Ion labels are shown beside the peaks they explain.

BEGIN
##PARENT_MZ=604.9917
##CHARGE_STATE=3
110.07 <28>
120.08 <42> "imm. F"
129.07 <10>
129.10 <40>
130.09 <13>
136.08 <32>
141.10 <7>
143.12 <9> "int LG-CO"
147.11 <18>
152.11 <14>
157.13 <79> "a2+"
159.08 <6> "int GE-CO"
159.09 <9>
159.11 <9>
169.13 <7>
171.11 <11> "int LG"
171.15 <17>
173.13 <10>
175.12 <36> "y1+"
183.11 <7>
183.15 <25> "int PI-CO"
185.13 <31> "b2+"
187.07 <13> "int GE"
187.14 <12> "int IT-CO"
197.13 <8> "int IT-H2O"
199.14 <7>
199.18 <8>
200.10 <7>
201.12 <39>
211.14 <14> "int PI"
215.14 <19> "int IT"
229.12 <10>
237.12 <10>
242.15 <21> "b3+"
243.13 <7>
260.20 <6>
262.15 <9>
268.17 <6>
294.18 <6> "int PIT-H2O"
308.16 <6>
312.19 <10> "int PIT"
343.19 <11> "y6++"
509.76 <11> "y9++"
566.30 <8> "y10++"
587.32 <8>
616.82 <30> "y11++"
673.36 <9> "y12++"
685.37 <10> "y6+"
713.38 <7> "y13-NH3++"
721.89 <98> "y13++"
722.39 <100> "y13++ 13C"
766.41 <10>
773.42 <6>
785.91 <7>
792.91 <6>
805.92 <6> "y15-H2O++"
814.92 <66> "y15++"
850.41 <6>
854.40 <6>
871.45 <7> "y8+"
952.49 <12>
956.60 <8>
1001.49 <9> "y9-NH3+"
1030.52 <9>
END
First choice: ALGEPITLFGEGPAERR
Probability: 99%
Calculated mass: 1811.9530 Da; Backbone bonds with an ion: 10 of 16; From protein: U4/U6 small nuclear ribonucleoprotein Prp4 (PRPF4, O43172); Taxon: Homo sapiens; Measured neutral mass: 1811.953 Da; Residues the ladder does not order: A1-L2, G10-E11, G12-R16

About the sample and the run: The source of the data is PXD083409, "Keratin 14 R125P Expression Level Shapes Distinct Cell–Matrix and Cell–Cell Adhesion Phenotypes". Biological source: Homo sapiens. Recorded for this sample: material: integrin adhesion complexes from keratinocytes; time: 72 h culture; extract: DTBP-crosslinked integrin adhesion complex isolation, in-gel trypsin digestion. Cleavage enzyme: trypsin. For these measurements the instrument was Q Exactive HF.